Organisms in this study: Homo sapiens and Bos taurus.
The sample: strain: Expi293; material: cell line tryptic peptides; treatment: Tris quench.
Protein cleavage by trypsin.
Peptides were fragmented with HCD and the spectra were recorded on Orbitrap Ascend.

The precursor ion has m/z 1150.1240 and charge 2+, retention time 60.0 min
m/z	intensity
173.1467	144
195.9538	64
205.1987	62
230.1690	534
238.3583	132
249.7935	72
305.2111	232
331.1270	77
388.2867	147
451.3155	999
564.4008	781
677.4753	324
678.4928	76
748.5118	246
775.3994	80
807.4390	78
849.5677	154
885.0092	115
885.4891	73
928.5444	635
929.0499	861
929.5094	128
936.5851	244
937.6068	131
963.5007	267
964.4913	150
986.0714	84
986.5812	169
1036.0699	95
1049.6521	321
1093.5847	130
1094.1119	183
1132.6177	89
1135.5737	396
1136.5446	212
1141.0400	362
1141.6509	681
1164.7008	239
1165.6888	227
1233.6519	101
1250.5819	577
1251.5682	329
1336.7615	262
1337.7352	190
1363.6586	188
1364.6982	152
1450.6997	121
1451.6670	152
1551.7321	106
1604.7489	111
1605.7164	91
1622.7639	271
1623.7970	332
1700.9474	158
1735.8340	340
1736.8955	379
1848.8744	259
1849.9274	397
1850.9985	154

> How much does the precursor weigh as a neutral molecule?
2298.233 Da, the result of (m/z minus 1.00728) times 2.

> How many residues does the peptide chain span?
Number of residues: 17.

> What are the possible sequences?
#1 (+42.01)-ASGADSK(+304.21)GDDLSTAILK(+304.21), near certain, 99%

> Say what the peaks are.
305.2111 -> tag ion; 451.3155 -> y1; 564.4008 -> y2; 677.4753 -> y3; 748.5118 -> y4; 849.5677 -> y5; 928.5444 -> y12^2+; 929.0499 -> y12^2+ isotope; 936.5851 -> y6; 963.5007 -> b7; 986.0714 -> y13^2+; 986.5812 -> y13^2+ isotope; 1093.5847 -> y16^2+; 1135.5737 -> b9; 1164.7008 -> y8; 1250.5819 -> b10; 1336.7615 -> y10; 1363.6586 -> b11; 1450.6997 -> b12; 1551.7321 -> b13; 1604.7489 -> b14-H2O; 1605.7164 -> b14-NH3; 1622.7639 -> b14; 1735.8340 -> b15

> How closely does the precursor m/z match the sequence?
Against the calculated m/z of 1150.1355, the error is -10.0 ppm.